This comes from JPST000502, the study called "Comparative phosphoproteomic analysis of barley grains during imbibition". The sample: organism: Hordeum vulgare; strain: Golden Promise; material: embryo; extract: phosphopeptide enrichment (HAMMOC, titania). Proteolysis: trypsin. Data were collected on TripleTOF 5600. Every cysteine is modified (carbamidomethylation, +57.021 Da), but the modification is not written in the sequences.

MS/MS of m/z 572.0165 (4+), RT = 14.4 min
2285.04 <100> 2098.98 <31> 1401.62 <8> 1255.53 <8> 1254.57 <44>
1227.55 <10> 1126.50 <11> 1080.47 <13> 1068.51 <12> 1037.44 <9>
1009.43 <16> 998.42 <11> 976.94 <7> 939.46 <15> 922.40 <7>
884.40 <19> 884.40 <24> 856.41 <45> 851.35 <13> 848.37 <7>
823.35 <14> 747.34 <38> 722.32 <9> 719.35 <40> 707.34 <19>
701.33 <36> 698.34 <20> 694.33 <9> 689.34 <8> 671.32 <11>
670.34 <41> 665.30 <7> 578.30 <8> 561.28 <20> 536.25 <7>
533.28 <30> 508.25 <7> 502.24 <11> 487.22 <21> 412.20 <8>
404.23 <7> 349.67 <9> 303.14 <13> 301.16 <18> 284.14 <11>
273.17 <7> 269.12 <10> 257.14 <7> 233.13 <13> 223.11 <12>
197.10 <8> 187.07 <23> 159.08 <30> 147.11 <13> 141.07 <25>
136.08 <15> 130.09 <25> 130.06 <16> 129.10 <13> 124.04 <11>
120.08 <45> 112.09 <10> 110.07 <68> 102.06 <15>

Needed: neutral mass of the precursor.
First m/z − 1.00728, then × 4: 2284.037 Da.

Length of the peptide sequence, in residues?
Number of residues: 19.

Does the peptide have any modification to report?
No, none.

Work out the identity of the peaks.
147.11 [y1 +K], 404.23 [y3 +WA], 533.28 [y4 +E], 939.46 [y7 +SYR], 1068.51 [y8 +E], 1254.57 [y10 +GE], 1401.62 [y11 +F], 701.33 [y11^2], 671.32 [y16^3], 2098.98 [y17 +S], 187.07 [b2 +GE], 487.22 [b5 +SGR], 747.34 [b7 +PY], 884.40 [b8 +H], 129.10 [y1-H2O], 130.09 [y1-NH3], 284.14 [b6-NH3^2], 159.08 [a2], 719.35 [a7], 856.41 [a8], 2285.04 [prec], 301.16 [int. SGR], 536.25 [int. ESYR], 110.07 [imm. H], 112.09 [imm. R-NH3], 120.08 [imm. F], 136.08 [imm. Y]

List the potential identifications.
GESGRPYHFGEESYREWAK - 0.99

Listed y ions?
y1, y3, y4, y7, y8, y10, y11, y16 and y17.